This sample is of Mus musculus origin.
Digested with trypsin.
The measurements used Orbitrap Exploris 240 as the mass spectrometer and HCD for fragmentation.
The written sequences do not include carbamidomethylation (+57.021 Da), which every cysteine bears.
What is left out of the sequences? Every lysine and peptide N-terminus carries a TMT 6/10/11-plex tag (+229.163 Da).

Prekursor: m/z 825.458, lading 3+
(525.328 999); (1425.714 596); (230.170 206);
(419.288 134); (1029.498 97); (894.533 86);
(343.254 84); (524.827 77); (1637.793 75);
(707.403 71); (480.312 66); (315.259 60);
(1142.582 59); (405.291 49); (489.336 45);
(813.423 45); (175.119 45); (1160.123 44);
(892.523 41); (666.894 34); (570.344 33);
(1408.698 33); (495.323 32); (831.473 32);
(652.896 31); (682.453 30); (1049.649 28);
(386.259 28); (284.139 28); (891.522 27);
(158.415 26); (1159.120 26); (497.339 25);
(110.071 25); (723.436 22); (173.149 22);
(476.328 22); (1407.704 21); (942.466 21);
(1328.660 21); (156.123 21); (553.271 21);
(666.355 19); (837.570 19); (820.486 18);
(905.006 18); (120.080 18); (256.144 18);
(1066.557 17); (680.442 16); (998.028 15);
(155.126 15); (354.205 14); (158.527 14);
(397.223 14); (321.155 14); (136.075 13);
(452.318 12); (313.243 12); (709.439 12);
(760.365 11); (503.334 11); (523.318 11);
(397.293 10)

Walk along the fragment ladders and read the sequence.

The neutral mass calculated from the precursor m/z 825.458 and charge 3+ is 2473.352 Da.

From a start of water plus a proton (19.018), the y ions read from the C-terminal end:
y1 175.119: +156.101 = R
y? 553.271: +378.152 = an unassigned stretch
y? 666.355: +113.084 = L/I
y? 813.423: +147.068 = F
y? 942.466: +129.043 = E
y? 1029.498: +87.032 = S
y? 1142.582: +113.084 = L/I
y? 1328.660: +186.078 = W
y? 1425.714: +97.054 = P
y? 1637.793: +212.079 = maybe D + P; order not shown
The gap from the last y ion to the whole peptide (MH+) is 836.57, which corresponds to an unassigned stretch

b ladder, read from the N-terminal end, beginning with a proton (1.007):
b1 343.254: +342.247 = L/I with the terminal +229.16
b2 480.312: +137.058 = H
b3 837.570: +357.258 = K(+229.16)
b5 1049.649: +212.079 = maybe D + P; order not shown

What the steps support is LHK[gap 212.079]PWLSEFL[gap 378.152]R; they leave the rest open. I and L are not distinguished.

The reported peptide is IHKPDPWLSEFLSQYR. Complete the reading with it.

The gap of 212.079 is PD, calculated 212.080.
The gap of 378.152 is SQY, calculated 378.154.
Peptide mass: 2473.352 Da (calculated).

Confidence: 99%
Identified fragments: y1 (175.119), y4 (553.271), y5 (666.355), y6 (813.423), y7 (942.466), y8 (1029.498), y9 (1142.582), y10 (1328.660), y11 (1425.714), y13 (1637.793), y14++ (998.028), y15++ (1066.557), b1 (343.254), b2 (480.312), b3 (837.570), b3++ (419.288), b5 (1049.649), b5++ (525.328), b7++ (666.894), b8++ (723.436), b10++ (831.473), b11++ (905.006), y2-NH3 (321.155), y11-H2O (1407.704), y11-NH3 (1408.698), a1 (315.259), a2 (452.318), int(PW-CO) (256.144), int(PW) (284.139), int(PWL) (397.223), int(HK) (495.323), int(KPD) (570.344), int(HKPD) (707.403), int(PWLSEF) (760.365), imm(H) (110.071), imm(F) (120.080), imm(Y) (136.075), tag ion (230.170)